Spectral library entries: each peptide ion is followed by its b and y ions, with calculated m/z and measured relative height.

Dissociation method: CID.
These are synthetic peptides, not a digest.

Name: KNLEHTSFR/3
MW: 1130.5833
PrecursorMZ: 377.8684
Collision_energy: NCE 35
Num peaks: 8
311.669 45 b5(2+)
324.167 18 y5(2+)
362.193 18 b6(2+)
409.219 36 y3
445.230 18 y7(2+)
485.272 18 b4
502.251 100 y8(2+)
510.267 55 y4

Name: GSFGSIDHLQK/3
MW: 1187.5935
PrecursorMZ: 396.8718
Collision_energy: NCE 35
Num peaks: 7
145.061 6 b2
349.151 24 b4
388.255 5 y3
420.732 4 y7(2+)
449.243 27 y8(2+)
521.751 1 b10(2+)
522.777 100 y9(2+)

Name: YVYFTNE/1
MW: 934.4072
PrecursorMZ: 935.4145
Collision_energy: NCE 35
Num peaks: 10
262.103 3 y2
263.139 1 b2
363.151 25 y3
426.202 38 b3
510.219 54 y4
573.271 40 b4
673.283 100 y5
674.318 78 b5
772.351 2 y6
788.361 55 b6

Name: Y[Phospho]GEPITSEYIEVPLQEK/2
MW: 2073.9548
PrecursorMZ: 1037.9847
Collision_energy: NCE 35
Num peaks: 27
404.214 2 y3
430.101 1 b3
517.298 2 y4
527.154 1 b4
614.351 100 y5
640.238 7 b5
713.419 20 y6
718.369 1 y12(2+)
741.286 3 b6
823.438 34 y14(2+)
828.318 3 b7
842.462 26 y7
887.959 1 y15(2+)
916.470 1 y16(2+)
955.546 14 y8
957.360 9 b8
1118.609 13 y9
1120.423 11 b9
1233.508 17 b10
1247.652 7 y10
1334.684 11 y11
1362.550 15 b11
1435.731 20 y12
1461.619 65 b12
1645.868 2 y14
1671.755 1 b14
1799.814 2 b15

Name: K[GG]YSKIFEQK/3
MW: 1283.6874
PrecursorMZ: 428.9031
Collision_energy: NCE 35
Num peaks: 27
136.074 2 immonium Y
147.113 8 y1
202.611 4 y3(2+)
203.608 4 b2(2+)
247.124 1 b3(2+)
275.171 21 y2
276.145 29 y4(2+)
311.171 10 b4(2+)
332.687 43 y5(2+)
367.713 19 b5(2+)
396.734 11 y6(2+)
404.214 74 y3
406.208 32 b2
440.250 42 y7(2+)
441.248 18 b6(2+)
493.241 15 b3
505.769 29 b7(2+)
521.782 29 y8(2+)
551.282 100 y4
569.798 15 b8(2+)
621.336 31 b4
664.366 21 y5
734.420 8 b5
879.493 2 y7
881.488 1 b6
1010.531 2 b7
1042.557 3 y8

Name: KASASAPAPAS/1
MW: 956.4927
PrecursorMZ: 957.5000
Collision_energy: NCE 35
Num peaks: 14
274.140 4 y3
358.208 3 b4
442.230 24 y5
445.241 4 b5
513.267 10 y6
516.278 65 b6
600.299 4 y7
613.330 7 b7
671.336 2 y8
684.367 100 b8
758.368 6 y9
781.420 4 b9
829.405 5 y10
852.457 60 b10

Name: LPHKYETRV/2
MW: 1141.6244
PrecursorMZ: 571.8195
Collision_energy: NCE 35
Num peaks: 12
348.203 2 b3
375.235 8 y3
398.222 3 y6(2+)
466.751 100 y7(2+)
476.298 2 b4
504.278 3 y4
513.280 5 b8(2+)
515.277 9 y8(2+)
667.341 15 y5
768.404 3 b6
795.436 6 y6
932.495 2 y7

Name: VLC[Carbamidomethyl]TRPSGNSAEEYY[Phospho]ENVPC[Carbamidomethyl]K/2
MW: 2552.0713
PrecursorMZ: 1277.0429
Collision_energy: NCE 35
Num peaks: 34
373.190 1 b3
404.196 100 y3
503.265 8 y4
617.308 13 y5
630.339 33 b5
727.392 2 b6
746.350 10 y6
814.424 5 b7
871.445 5 b8
904.371 1 b15(2+)
968.893 2 b16(2+)
985.488 13 b9
989.380 16 y7
1025.914 4 b17(2+)
1040.427 3 y17(2+)
1072.520 10 b10
1075.448 6 b18(2+)
1090.951 10 y18(2+)
1123.975 2 b19(2+)
1143.557 19 b11
1152.443 16 y8
1170.967 7 y19(2+)
1203.990 3 b20(2+)
1401.643 26 b13
1410.528 3 y10
1481.565 8 y11
1564.706 21 b14
1568.597 4 y12
1682.640 2 y13
1739.662 5 y14
1807.736 10 b15
1826.694 5 y15
1923.747 13 y16
1936.778 13 b16

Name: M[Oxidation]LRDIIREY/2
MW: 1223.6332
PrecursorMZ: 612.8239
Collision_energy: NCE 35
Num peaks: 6
457.766 60 b7(2+)
467.225 20 y3
522.287 100 b8(2+)
532.255 60 b4
693.393 80 y5
808.420 20 y6

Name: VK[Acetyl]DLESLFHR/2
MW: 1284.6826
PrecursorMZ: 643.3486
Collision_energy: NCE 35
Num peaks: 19
270.181 23 b2
312.178 16 y2
314.171 4 b5(2+)
385.208 34 b3
459.246 34 y3
498.292 7 b4
508.762 4 y8(2+)
572.330 13 y4
593.814 41 y9(2+)
627.335 10 b5
659.362 48 y5
714.367 3 b6
788.405 36 y6
827.451 6 b7
901.489 36 y7
974.519 5 b8
1016.516 100 y8
1111.578 17 b9
1186.621 1 y9

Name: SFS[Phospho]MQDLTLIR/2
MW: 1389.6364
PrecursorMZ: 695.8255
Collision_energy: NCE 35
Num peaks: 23
235.108 12 b2
288.203 20 y2
308.213 1 y5(2+)
365.727 2 y6(2+)
401.287 38 y3
402.106 13 b3
429.756 3 y7(2+)
495.276 7 y8(2+)
502.335 100 y4
533.147 6 b4
578.775 8 y9(2+)
615.419 27 y5
652.309 19 y10(2+)
661.205 22 b5
730.446 52 y6
776.232 12 b6
858.504 52 y7
889.316 13 b7
989.545 14 y8
990.364 16 b8
1103.448 4 b9
1156.543 25 y9
1216.532 10 b10

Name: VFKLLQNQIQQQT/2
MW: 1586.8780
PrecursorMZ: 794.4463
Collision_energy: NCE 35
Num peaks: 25
248.124 2 y2
375.239 3 b3
376.183 6 y3
486.287 10 b8(2+)
488.323 7 b4
504.241 11 y4
601.407 19 b5
606.859 3 b10(2+)
617.325 6 y5
670.888 13 b11(2+)
671.378 14 y11(2+)
729.466 24 b6
734.917 100 b12(2+)
744.912 4 y12(2+)
745.384 8 y6
843.509 9 b7
859.427 14 y7
971.567 14 b8
987.485 17 y8
1084.651 46 b9
1100.569 6 y9
1212.710 38 b10
1213.654 31 y10
1340.769 21 b11
1341.749 14 y11

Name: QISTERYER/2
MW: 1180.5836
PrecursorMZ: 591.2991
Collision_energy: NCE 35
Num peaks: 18
175.119 31 y1
242.150 9 b2
304.162 9 y2
312.167 25 y4(2+)
358.190 9 b6(2+)
427.212 6 y6(2+)
430.230 3 b4
467.225 34 y3
470.728 22 y7(2+)
504.243 6 b8(2+)
527.270 25 y8(2+)
559.272 97 b5
623.326 44 y4
715.373 6 b6
853.416 6 y6
878.437 6 b7
940.448 19 y7
1007.479 100 b8

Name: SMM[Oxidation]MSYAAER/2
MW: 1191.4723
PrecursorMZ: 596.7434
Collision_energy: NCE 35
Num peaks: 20
175.119 3 y1
219.080 4 b2
304.162 9 y2
305.153 1 y5(2+)
366.115 18 b3
375.199 16 y3
414.189 2 y7(2+)
446.236 24 y4
487.707 100 y8(2+)
497.156 15 b4
553.227 12 y9(2+)
584.188 16 b5
609.299 27 y5
696.331 39 y6
747.251 6 b6
818.288 9 b7
827.372 35 y7
889.325 7 b8
974.407 34 y8
1018.368 7 b9